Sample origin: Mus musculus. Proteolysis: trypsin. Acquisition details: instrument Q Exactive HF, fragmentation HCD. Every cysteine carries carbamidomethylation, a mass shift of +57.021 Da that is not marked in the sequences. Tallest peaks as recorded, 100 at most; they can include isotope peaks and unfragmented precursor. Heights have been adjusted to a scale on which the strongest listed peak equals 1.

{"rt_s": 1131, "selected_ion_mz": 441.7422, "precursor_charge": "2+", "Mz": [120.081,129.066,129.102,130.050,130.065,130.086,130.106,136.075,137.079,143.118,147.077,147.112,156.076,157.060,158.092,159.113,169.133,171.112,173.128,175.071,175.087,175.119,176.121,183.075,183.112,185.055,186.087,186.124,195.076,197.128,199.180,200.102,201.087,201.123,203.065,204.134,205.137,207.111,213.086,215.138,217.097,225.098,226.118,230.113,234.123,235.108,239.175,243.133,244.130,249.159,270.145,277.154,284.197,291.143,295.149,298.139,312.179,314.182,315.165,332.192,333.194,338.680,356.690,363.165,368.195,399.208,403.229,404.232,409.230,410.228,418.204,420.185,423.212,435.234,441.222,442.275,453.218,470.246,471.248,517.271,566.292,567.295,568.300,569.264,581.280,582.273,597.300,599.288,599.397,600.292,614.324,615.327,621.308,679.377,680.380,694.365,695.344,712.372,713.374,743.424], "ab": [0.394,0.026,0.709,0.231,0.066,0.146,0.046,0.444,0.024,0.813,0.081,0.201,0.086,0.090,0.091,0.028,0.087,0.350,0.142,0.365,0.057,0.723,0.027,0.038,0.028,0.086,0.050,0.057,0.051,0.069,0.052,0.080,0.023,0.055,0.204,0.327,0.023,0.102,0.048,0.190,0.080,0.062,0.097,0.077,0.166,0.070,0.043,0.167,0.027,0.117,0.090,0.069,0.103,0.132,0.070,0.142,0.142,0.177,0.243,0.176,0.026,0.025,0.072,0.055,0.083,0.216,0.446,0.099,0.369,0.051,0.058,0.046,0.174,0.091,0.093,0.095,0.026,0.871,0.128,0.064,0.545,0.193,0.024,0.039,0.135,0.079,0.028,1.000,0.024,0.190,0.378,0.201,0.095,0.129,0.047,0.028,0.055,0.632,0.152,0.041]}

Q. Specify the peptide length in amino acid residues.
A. It contains 8 residues.

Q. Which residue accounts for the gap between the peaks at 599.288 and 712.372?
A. Observed difference: 113.084. Matching residue: leucine or isoleucine (L/I). Residue mass: 113.084.

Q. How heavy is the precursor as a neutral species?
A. The expression (m/z − 1.00728) × 2 evaluates to 881.470 Da.

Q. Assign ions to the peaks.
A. 175.119 y1, 312.179 y2, 399.208 y3, 470.246 y4, 599.288 y5, 712.372 y6, 356.690 y6^2, 171.112 b2, 284.197 b3, 158.092 y1-NH3, 295.149 y2-NH3, 453.218 y4-NH3, 581.280 y5-H2O, 291.143 y5-H2O^2, 694.365 y6-H2O, 695.344 y6-NH3, 143.118 a2, 176.121 y1 M+1, 471.248 y4 M+1, 600.292 y5 M+1, 713.374 y6 M+1

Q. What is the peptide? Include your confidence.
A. GLLEASHR, 99%
Likely co-fragmented peptide: DSLYAQGK, charge 2, m/z 441.22; its peaks: 147.112 y1, 203.065 b2, 204.134 y2, 332.192 y3, 403.229 y4, 566.292 y5, 679.377 y6